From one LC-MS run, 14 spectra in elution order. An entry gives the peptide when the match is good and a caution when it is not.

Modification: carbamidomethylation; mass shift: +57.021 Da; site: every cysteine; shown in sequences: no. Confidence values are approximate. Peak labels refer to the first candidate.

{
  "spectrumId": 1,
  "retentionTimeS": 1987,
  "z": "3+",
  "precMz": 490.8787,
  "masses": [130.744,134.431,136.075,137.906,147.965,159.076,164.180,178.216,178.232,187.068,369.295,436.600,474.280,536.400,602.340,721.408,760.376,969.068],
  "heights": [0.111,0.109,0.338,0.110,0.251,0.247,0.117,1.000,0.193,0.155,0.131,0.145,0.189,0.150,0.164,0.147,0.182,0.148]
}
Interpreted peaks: {"136.075": "imm(Y)", "159.076": "a2", "187.068": "b2", "474.280": "y3", "602.340": "y4"}
Candidates, best first: {"DAYCCAQQGK[+114.0429]R": "90%"}
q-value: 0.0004 | Protein: DNA polymerase epsilon subunit 4 (POLE4, Q9NR33) | Residues: 81-91

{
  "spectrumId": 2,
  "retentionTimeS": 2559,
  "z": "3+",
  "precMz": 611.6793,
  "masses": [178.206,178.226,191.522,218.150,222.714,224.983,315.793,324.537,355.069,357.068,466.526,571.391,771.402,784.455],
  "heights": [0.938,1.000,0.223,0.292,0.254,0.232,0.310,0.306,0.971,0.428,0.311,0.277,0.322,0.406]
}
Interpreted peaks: {"218.150": "y2", "784.455": "y8"}
Candidates, best first: {"K[+114.0429]IVKEAHEPLAVADAK": "45%", "KIVK[+114.0429]EAHEPLAVADAK": "15%"}

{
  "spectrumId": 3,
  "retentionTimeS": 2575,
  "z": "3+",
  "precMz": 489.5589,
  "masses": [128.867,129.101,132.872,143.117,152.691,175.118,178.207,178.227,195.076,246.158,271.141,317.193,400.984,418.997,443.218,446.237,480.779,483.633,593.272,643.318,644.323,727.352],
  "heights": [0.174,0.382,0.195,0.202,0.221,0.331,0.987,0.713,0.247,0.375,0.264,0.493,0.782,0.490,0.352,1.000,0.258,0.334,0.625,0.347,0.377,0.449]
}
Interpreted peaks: {"175.118": "y1", "246.158": "y2", "317.193": "y3", "446.237": "y4", "593.272": "y5", "727.352": "b5-H2O"}
Candidates, best first: {"EK[+114.0429]LEMEM[+15.9949]EAAR": "98%"}
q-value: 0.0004 | Protein: Non-POU domain-containing octamer-binding protein (NONO, Q15233) | Residues: 294-304

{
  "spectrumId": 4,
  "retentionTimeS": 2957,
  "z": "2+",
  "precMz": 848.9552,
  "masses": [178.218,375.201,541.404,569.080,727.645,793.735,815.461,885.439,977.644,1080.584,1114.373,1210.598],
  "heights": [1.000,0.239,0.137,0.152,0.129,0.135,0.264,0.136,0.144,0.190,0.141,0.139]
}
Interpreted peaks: {"375.201": "b3", "815.461": "y6", "1080.584": "y9"}
Candidates, best first: {"FVQLEGAHPLEK[+114.0429]SK": "55%", "FVQLEGAHPLEKSK[+114.0429]": "5%"}

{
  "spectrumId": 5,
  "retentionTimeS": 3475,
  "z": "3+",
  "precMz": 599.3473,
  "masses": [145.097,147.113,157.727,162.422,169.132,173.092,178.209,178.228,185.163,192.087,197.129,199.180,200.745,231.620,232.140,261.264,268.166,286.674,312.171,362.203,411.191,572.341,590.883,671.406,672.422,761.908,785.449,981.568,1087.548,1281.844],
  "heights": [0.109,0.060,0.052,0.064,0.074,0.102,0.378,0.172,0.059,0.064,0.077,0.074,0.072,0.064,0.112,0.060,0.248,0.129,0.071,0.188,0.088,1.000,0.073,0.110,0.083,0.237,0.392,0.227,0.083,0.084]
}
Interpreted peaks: {"145.097": "a2", "147.113": "y1", "169.132": "int. PV-CO", "173.092": "b2", "197.129": "int. PV", "268.166": "b3-H2O", "286.674": "y5 2+", "362.203": "y3", "572.341": "y5", "671.406": "y6", "785.449": "y7", "981.568": "y9"}
Candidates, best first: {"ATLVK[+114.0429]STPVNVPISQK": "90%"}
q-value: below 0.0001 | Protein: Programmed cell death 6-interacting protein (PDCD6IP, Q8WUM4) | Residues: 335-350

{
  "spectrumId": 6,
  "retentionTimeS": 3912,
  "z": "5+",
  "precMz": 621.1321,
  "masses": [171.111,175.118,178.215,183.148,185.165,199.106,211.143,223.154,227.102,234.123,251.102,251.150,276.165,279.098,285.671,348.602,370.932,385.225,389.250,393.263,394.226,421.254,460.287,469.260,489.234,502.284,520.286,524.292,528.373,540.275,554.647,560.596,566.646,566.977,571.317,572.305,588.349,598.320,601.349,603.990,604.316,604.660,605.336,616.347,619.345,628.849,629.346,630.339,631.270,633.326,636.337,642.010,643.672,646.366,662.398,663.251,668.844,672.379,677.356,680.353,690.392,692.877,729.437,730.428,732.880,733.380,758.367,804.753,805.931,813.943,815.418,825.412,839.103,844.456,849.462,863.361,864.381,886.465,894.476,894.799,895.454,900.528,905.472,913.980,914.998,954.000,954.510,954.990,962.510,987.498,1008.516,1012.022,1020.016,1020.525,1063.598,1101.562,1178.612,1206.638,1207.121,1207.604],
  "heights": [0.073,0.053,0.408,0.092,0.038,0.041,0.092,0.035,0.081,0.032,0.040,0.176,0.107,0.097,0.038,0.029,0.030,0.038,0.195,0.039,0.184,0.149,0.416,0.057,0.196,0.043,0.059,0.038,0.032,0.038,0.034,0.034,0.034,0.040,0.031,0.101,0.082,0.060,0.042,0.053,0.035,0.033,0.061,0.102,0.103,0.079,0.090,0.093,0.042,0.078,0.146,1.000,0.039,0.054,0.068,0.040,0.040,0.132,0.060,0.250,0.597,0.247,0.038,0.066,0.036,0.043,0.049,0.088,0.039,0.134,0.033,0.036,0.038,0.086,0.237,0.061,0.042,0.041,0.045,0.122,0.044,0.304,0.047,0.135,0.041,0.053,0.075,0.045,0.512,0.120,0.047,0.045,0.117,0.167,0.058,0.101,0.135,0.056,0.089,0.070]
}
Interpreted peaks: {"171.111": "b2", "175.118": "y1", "183.148": "int. PL-CO", "199.106": "int. PT", "211.143": "int. PL", "223.154": "int. LH-CO", "227.102": "int. PE", "251.102": "int. YD-CO", "251.150": "int. LH", "276.165": "y2", "279.098": "int. YD", "285.671": "y5-H2O 2+", "385.225": "b8-H2O 2+", "389.250": "y3", "393.263": "a4", "394.226": "b8 2+", "421.254": "b4", "460.287": "y4", "489.234": "int. PLYD", "540.275": "int. PEAK[+114.0429]", "566.646": "y14 3+", "566.977": "y14 3+ 13C", "571.317": "y5-NH3", "572.305": "y10 2+", "588.349": "y5", "601.349": "b6-H2O", "628.849": "y11 2+", "629.346": "y11 2+ 13C", "642.010": "y16 3+", "662.398": "a7", "672.379": "b7-H2O", "680.353": "y17 3+", "690.392": "b7", "692.877": "y12 2+", "804.753": "y20 3+", "813.943": "y13 2+", "849.462": "y14 2+", "894.476": "y23 3+", "900.528": "b9", "905.472": "y15-NH3 2+", "913.980": "y15 2+", "954.000": "y16-NH3 2+", "954.510": "y16-NH3 2+ 13C", "962.510": "y16 2+", "987.498": "y9", "1020.016": "y17 2+", "1020.525": "y17 2+ 13C", "1063.598": "b10", "1101.562": "y18 2+", "1178.612": "b11", "1206.638": "y20 2+"}
Candidates, best first: {"AVLHPTAPLYDPEAK[+114.0429]QLRPACAQALTR": "99%"}
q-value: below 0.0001 | Protein: Mitochondrial Rho GTPase 2 (RHOT2, Q8IXI1) | Residues: 165-191

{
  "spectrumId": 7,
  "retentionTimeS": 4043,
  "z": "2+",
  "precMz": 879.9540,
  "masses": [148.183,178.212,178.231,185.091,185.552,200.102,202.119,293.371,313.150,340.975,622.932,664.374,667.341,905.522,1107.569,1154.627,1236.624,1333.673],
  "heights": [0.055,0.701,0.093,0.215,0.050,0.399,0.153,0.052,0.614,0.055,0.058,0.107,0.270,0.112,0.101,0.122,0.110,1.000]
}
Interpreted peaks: {"185.091": "b2", "200.102": "int. AQ", "313.150": "b3", "664.374": "y4", "667.341": "y10 2+", "905.522": "y6", "1107.569": "y8", "1236.624": "y9", "1333.673": "y10"}
Candidates, best first: {"[+42.0106]-AAQIPESDQIK[+114.0429]QFK": "95%"}
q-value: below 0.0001 | Protein: Mitochondrial import inner membrane translocase subunit Tim9 (TIMM9, Q9Y5J7) | Residues: 2-15

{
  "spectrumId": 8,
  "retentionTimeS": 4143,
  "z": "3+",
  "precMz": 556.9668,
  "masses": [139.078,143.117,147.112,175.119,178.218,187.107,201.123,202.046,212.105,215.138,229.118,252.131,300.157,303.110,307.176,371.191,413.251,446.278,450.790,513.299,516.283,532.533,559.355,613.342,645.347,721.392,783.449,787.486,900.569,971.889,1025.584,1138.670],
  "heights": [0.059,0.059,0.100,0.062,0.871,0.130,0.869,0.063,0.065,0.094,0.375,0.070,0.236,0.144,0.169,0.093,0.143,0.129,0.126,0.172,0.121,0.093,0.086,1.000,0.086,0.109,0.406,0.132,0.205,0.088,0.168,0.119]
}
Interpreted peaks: {"175.119": "y1", "201.123": "a2", "212.105": "int. PN", "229.118": "b2", "300.157": "b3", "303.110": "int. AAC", "307.176": "y5 2+", "371.191": "b4", "413.251": "int. IK[+114.0429]G", "513.299": "y8 2+", "516.283": "y4", "613.342": "y5", "783.449": "y7", "1025.584": "y8", "1138.670": "y9"}
Candidates, best first: {"DLAACIK[+114.0429]GLPNVQR": "99%"}
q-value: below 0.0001 | Protein: Isocitrate dehydrogenase [NADP] cytoplasmic (IDH1, O75874) | Residues: 375-388

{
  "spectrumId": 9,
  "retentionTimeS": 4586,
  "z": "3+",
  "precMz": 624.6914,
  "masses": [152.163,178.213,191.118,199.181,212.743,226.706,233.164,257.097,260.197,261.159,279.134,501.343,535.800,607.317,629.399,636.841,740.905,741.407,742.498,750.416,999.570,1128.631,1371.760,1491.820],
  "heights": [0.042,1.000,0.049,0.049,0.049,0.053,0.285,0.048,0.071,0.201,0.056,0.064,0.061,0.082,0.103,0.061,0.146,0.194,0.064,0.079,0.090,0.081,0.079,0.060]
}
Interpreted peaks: {"233.164": "a2", "260.197": "y2", "261.159": "b2", "501.343": "y4", "629.399": "y5", "740.905": "y11-H2O 2+", "741.407": "y11-NH3 2+", "999.570": "y8", "1128.631": "y9"}
Candidates, best first: {"LFIQK[+114.0429]EEQLQQILK": "90%"}
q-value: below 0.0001 | Protein: CDK-activating kinase assembly factor MAT1 (MNAT1, P51948) | Residues: 163-176

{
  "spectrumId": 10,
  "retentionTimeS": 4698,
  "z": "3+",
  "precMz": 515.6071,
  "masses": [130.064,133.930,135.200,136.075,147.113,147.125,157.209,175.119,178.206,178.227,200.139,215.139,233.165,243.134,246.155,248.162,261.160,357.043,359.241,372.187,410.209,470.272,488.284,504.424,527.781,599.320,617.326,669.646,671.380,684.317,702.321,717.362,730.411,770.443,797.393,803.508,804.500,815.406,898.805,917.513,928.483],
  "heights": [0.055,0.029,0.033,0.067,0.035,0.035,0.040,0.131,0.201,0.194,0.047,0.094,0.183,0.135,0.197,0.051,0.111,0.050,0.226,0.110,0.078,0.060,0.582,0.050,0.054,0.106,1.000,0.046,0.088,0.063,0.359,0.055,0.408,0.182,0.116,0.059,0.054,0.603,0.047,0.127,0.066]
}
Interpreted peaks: {"175.119": "y1", "215.139": "int. LE-CO", "243.134": "int. LE", "246.155": "y2", "359.241": "y3", "372.187": "b2", "470.272": "y4-H2O", "488.284": "y4", "599.320": "y5-H2O", "617.326": "y5", "684.317": "b5-H2O", "702.321": "b5", "730.411": "y6", "797.393": "b6-H2O", "815.406": "b6", "928.483": "b7"}
Candidates, best first: {"K[+114.0429]EWSGLLEELAR": "99%"}
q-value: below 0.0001 | Protein: ATP-dependent 6-phosphofructokinase, platelet type (PFKP, Q01813) | Residues: 139-150

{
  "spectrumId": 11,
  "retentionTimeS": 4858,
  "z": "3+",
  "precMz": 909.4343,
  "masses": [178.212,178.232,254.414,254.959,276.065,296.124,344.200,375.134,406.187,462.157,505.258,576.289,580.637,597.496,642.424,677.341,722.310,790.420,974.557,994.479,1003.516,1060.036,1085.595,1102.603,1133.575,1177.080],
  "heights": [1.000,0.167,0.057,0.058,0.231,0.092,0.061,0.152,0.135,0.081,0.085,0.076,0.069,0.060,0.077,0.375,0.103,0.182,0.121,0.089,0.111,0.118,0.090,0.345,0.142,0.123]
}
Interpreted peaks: {"276.065": "b2", "375.134": "b3", "406.187": "y3", "462.157": "b4", "505.258": "y4", "576.289": "y5", "677.341": "y6", "722.310": "b6", "790.420": "y7", "974.557": "y9", "994.479": "y19-NH3 2+", "1085.595": "y11-NH3", "1102.603": "y11"}
Candidates, best first: {"CDVSFLQSEDGSGK[+114.0429]GAALITAVACR": "90%"}
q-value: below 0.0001 | Protein: Hexokinase-2 (HK2, P52789) | Residues: 886-910

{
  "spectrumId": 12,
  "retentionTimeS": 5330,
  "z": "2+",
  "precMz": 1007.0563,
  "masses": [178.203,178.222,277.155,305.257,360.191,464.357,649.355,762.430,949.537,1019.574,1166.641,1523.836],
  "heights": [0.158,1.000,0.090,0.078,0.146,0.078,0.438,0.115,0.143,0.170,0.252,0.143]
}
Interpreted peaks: {"277.155": "b2", "360.191": "b3-H2O", "649.355": "y5", "762.430": "y6", "1019.574": "y9", "1166.641": "y10"}
Candidates, best first: {"LYTINK[+114.0429]FASVLPEYLK": "90%"}
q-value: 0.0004 | Protein: Condensin-2 complex subunit G2 (NCAPG2, Q86XI2) | Residues: 645-660

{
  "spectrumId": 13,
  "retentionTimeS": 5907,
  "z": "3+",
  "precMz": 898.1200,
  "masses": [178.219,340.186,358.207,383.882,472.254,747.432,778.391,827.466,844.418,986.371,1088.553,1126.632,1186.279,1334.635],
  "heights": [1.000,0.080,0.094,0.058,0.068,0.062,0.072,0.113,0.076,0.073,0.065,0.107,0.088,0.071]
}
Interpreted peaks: {"358.207": "y3", "472.254": "y4", "778.391": "b6", "827.466": "y7", "1126.632": "y9"}
Candidates, best first: {"M[+15.9949]K[+114.0429]GLAFIQDPDGYWIEILNPNK": "60%"}

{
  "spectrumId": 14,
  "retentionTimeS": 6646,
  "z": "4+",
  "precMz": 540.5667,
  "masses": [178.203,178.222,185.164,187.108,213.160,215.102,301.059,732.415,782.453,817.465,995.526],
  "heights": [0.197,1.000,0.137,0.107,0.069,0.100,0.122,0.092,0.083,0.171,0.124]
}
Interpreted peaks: {"185.164": "a2", "213.160": "b2", "732.415": "y11 2+", "817.465": "y13 2+", "995.526": "y8"}
Candidates, best first: {"LVDVVAVILK[+114.0429]ALTYDEKR": "50%", "LVDVVAVILKALTYDEK[+114.0429]R": "10%"}

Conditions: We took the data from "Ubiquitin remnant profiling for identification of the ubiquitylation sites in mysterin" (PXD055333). Sample organism: Homo sapiens. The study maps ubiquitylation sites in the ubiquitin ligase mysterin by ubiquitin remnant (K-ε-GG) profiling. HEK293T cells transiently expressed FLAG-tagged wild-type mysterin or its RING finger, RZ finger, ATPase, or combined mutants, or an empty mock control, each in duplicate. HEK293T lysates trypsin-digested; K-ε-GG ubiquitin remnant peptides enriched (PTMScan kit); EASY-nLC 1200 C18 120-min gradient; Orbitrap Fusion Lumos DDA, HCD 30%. Recorded for this sample: strain: HEK293T; material: cells; genotype: mysterin RING finger mutant (H4014N) overexpression; extract: K-ε-GG ubiquitin remnant peptide enrichment. Protease for the digest: trypsin. Spectra were recorded on Orbitrap Fusion Lumos using HCD fragmentation.